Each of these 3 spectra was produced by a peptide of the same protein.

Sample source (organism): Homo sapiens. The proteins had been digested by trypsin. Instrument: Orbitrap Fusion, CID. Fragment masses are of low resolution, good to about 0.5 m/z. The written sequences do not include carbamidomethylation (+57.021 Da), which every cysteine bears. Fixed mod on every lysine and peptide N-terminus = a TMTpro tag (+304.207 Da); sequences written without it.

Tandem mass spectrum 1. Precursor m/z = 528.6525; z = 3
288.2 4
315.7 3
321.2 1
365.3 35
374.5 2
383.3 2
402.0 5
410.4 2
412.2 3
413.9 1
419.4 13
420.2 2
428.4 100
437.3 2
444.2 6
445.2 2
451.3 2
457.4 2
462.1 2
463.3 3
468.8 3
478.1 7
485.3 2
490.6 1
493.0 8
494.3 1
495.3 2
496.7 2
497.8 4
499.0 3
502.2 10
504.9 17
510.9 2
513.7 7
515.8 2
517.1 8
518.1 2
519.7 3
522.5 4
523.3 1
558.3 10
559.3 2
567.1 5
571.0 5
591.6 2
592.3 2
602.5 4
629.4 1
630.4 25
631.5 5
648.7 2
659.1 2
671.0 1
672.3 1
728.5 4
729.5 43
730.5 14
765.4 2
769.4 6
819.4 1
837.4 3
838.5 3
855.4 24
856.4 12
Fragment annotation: y4 (444.2) | y5 (558.3) | y8 (855.4) | y8(2+) (428.4) | b3 (630.4) | b4 (729.5) | b4(2+) (365.3) | b8(2+) (571.0) | y8-H2O (837.4) | y8-H2O(2+) (419.4) | b7-H2O(2+) (504.9) | a3 (602.5) | y4 13C (445.2) | y5 13C (559.3) | b3 13C (631.5) | b4 13C (730.5) | y8 13C (856.4)
Assignment: IVIVPSLNPDGR
Conf.: confident, 99%

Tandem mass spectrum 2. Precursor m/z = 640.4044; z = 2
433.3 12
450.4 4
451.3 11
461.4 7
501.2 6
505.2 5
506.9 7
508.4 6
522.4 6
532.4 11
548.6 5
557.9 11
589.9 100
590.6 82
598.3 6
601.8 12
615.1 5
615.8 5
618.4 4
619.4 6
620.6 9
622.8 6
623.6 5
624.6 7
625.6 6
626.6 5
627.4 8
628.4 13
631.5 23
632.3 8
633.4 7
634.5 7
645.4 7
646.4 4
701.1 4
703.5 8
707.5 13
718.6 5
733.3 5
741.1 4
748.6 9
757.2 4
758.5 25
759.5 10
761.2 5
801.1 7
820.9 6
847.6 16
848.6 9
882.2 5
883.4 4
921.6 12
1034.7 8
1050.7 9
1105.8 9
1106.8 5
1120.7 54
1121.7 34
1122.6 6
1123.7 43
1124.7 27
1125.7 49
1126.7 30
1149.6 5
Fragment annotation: y4 (522.4) | y6 (748.6) | y7 (847.6) | b1 (433.3) | b2 (532.4) | b3 (645.4) | b4 (758.5) | b5 (921.6) | b6 (1034.7) | b7 (1105.8) | y5-NH3 (618.4) | b3-H2O (627.4) | b3-NH3 (628.4) | precursor-H2O(2+) (631.5) | b4 13C (759.5) | y7 13C (848.6) | b7 13C (1106.8)
Assignment: QVLIYLAR
Conf.: confident, 99%

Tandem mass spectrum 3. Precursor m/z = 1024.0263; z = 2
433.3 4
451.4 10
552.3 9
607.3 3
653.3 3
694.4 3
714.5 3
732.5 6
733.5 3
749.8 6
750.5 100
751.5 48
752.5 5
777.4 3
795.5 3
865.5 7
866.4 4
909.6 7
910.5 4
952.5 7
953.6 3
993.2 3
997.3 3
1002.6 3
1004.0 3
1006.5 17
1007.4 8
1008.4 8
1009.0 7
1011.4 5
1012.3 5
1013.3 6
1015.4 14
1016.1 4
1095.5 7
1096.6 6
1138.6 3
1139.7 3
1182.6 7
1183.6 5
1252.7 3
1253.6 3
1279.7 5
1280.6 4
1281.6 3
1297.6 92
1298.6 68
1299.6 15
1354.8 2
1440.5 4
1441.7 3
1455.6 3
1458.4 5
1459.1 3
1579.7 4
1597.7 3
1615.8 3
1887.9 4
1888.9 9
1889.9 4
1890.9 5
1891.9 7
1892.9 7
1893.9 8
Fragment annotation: y1 (451.4) | y2 (552.3) | y3 (653.3) | y4 (750.5) | y5 (865.5) | y6 (952.5) | y8 (1138.6) | y9 (1252.7) | b4 (607.3) | b5 (694.4) | b6 (795.5) | b7 (909.6) | b9 (1095.5) | b10 (1182.6) | b11 (1297.6) | y4-H2O (732.5) | y13-NH3 (1597.7) | b6-H2O (777.4) | b8-H2O (1006.5) | b11-H2O (1279.7) | b14-NH3 (1579.7) | precursor-H2O(2+) (1015.4) | y4 13C (751.5) | y5 13C (866.4) | b7 13C (910.5) | y6 13C (953.6) | y8 13C (1139.7) | b10 13C (1183.6) | y9 13C (1253.6) | b11 13C (1298.6)
Assignment: GASSSTNDASDPTTK
Conf.: confident, 99%

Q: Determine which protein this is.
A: Carboxypeptidase D (CPD, O75976).

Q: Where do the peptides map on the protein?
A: QVLIYLAR (147-154), GASSSTNDASDPTTK (886-900), IVIVPSLNPDGR (1030-1041).

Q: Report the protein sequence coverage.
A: They cover 35 of 1380 residues (3%).